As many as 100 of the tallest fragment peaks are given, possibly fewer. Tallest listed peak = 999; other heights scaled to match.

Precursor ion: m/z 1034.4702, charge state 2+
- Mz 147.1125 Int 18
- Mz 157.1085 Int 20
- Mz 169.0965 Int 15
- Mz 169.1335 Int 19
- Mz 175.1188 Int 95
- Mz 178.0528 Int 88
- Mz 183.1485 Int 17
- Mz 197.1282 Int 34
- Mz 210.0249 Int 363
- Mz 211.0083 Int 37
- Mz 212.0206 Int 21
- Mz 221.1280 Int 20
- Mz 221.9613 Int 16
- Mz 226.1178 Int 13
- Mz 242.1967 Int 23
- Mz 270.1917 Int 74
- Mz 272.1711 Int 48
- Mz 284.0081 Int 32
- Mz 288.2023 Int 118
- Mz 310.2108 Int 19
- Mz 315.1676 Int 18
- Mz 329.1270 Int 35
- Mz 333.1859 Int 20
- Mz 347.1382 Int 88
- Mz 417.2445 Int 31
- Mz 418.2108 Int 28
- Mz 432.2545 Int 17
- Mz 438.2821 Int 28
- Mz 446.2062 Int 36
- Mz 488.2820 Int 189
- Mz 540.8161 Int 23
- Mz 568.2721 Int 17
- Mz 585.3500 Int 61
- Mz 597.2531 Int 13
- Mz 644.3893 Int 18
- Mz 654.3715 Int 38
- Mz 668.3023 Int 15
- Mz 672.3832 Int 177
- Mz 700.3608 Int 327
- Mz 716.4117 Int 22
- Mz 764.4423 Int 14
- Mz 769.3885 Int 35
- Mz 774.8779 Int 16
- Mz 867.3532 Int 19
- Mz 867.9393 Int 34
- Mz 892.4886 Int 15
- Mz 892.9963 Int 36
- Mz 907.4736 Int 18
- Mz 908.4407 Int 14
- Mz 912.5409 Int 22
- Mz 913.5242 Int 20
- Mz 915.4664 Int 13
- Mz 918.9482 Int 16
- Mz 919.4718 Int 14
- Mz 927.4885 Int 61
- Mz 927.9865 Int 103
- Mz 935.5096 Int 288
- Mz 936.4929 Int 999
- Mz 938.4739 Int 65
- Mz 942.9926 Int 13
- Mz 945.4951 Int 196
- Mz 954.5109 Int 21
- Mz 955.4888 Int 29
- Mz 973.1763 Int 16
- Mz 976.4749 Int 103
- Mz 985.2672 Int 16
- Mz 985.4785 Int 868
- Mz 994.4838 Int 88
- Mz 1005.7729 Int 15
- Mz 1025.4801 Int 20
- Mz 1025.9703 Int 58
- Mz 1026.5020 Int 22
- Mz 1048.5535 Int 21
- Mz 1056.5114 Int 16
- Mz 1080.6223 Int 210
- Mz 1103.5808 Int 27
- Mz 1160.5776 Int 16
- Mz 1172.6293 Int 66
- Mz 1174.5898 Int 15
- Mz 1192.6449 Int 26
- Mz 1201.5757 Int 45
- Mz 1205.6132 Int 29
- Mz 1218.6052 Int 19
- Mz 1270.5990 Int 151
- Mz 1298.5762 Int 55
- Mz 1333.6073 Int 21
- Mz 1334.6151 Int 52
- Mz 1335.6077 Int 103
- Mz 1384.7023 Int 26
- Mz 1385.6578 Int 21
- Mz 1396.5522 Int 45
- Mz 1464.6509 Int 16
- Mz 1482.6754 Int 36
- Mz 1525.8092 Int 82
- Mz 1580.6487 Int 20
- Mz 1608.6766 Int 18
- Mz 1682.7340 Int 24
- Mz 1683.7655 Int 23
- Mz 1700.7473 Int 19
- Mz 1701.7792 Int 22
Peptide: RLPAFSPPS(+79.97)PAS(+79.97)PDAELR (0.98)
Calculated monoisotopic mass: 2066.9228 Da; Precursor mass error: +1.5 ppm; Matched intensity: 41%; Organism: Mus musculus; Precursor neutral mass: 2066.926 Da; Residues the ladder does not order: R1-L2, P3-A4, P7-A11, P13-D14
Interpreted peaks:
985.4785	precursor-H3PO4^2+
700.3608	y6
935.5096	b9-H3PO4
488.2820	y4
672.3832	b6
1270.5990	b12-H3PO4
288.2023	y2
175.1188	y1
270.1917	b2
585.3500	b5
1298.5762	y12-H3PO4
1396.5522	y12
1201.5757	b11
654.3715	b6-H2O
1482.6754	b14-H3PO4
769.3885	y7-H3PO4
417.2445	y3
438.2821	b4
242.1967	a2
1580.6487	b14
157.1085	y1-H2O
867.3532	y7
644.3893	a6
169.0965	int. PA

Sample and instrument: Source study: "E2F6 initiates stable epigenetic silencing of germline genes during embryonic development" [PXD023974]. Sample source (organism): Mus musculus. The sample: strain: E14TG2a embryonic stem cells; material: nuclear extract; genotype: 3xHA-E2F6 expressing; treatment: anti-HA immunoprecipitation. The spectra were recorded on Q Exactive Plus.